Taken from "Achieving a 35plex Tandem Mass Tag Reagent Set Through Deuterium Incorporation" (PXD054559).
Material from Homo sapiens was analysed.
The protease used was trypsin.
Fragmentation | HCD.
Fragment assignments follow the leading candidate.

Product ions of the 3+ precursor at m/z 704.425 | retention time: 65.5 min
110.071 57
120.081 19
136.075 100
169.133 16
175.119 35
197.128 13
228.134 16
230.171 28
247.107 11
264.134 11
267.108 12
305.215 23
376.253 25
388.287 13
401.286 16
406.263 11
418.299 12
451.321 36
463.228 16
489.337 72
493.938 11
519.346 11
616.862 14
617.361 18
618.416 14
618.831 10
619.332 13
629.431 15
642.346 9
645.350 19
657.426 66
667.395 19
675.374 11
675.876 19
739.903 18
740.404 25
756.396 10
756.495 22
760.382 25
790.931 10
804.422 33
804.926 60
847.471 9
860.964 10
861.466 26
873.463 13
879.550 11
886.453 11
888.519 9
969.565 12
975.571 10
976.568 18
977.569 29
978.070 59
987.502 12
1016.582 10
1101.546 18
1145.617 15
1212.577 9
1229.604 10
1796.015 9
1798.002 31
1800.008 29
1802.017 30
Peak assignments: 451.321 = y1 +K[TMTpro], 667.395 = y3 +SE, 879.550 = y5 +LV, 406.263 = b1 +[TMTpro]-T, 519.346 = b2 +L, 618.416 = b3 +V, 616.862 = b8²⁺, 976.568 = y6-H2O, 305.215 = intact tag, 617.361 = b8²⁺ M+1
ID: [TMTpro]-TLVTLREDLVSEK[TMTpro] [90%]
PTMs: a TMTpro tag on the N-terminus and a TMTpro tag on K13; Calculated mass: 2110.2495 Da; Share of listed intensity explained: 13%; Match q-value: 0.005; Organism: Homo sapiens; Measured neutral mass: 2110.253 Da; Order taken from the database: T4-D8, L9-V10, S11-E12